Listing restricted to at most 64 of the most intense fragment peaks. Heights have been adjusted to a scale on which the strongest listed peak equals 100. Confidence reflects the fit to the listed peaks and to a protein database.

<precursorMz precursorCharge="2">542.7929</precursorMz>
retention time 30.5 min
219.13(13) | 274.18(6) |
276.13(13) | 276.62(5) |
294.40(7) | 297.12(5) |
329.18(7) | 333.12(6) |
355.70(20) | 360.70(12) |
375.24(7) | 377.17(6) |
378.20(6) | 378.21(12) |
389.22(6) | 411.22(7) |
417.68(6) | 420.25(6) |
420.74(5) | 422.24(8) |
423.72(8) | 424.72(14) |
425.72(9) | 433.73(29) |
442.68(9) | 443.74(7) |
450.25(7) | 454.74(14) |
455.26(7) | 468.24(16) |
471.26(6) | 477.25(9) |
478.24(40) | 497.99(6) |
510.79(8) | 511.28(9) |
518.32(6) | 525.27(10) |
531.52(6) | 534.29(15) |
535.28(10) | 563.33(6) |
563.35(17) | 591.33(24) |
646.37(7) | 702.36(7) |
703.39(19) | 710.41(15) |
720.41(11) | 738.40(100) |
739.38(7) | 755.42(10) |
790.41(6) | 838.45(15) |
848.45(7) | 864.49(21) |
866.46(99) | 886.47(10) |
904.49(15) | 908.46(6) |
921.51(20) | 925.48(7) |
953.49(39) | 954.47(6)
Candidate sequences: {"YGTRLFQSL": "99%"}
Monoisotopic mass: 1083.5713 Da
Error: -0.0 ppm
Share of listed intensity explained: 59%
Backbone bonds with an ion: 7 of 8
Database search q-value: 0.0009
Protein's organism: Mus musculus
Neutral mass: 1083.571 Da
Residues the ladder does not order: T3-R4
Assigned peaks: {"219.13": "y2+", "864.49": "y7+", "921.51": "y8+", "478.24": "b4+", "591.33": "b5+", "738.40": "b6+", "866.46": "b7+", "433.73": "b7++", "953.49": "b8+", "477.25": "b8++", "329.18": "y3-H2O+", "904.49": "y8-NH3+", "360.70": "b6-H2O++", "848.45": "b7-H2O+", "424.72": "b7-H2O++", "468.24": "b8-H2O++", "450.25": "a4+", "563.33": "a5+", "710.41": "a6+", "838.45": "a7+", "534.29": "p-NH3++"}

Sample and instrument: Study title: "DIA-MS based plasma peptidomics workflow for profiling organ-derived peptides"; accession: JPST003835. The sample originates from Mus musculus. Sample conditions: material: plasma; extract: endogenous peptide extract. Was there a digestion step? No, the peptides were measured without protease treatment. Instrument used: timsTOF HT.